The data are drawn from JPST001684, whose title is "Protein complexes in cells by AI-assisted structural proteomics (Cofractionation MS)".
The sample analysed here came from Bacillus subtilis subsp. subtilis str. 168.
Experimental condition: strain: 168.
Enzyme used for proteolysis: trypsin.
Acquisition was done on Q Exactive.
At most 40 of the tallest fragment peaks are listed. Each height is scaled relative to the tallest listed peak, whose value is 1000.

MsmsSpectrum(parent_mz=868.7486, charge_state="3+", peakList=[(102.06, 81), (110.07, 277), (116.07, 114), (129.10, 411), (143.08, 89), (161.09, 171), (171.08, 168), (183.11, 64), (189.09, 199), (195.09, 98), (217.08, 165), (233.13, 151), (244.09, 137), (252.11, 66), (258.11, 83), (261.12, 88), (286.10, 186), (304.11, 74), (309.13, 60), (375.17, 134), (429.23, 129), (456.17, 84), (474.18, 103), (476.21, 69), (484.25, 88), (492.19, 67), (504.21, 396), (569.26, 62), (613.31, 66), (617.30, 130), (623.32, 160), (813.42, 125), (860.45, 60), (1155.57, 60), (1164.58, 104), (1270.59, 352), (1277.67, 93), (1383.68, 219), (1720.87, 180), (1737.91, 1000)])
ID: STSDTIPYNEILN(+0.98)DNISLEHEAK
Confidence: 85%
Lower-ranked matches: STSDTIPYNEILNDN(+0.98)ISLEHEAK, probability 5%
Same sequence; the site is what is uncertain.
Modifications: deamidation on N13
Elemental formula: C111H174N28O44
Calculated monoisotopic mass: 2603.2239 Da
Backbone bonds with an ion: 7 of 22
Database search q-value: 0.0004
Organism: Bacillus subtilis
Residues the ladder does not order: S1-T2, S3-T5, I6-I11, D14-I16, S17-E19, H20-K23
Annotation (best match):
484.25: y4
813.42: y7
1155.57: y10
1270.59: y11
1383.68: y12
189.09: b2
492.19: b5
129.10: y1-H2O
171.08: b2-H2O
258.11: b3-H2O
474.18: b5-H2O
161.09: a2
286.10: int TSD-H2O
304.11: int TSD
375.17: int PYN
504.21: int PYNE
617.30: int PYNEI
102.06: E immonium
110.07: H immonium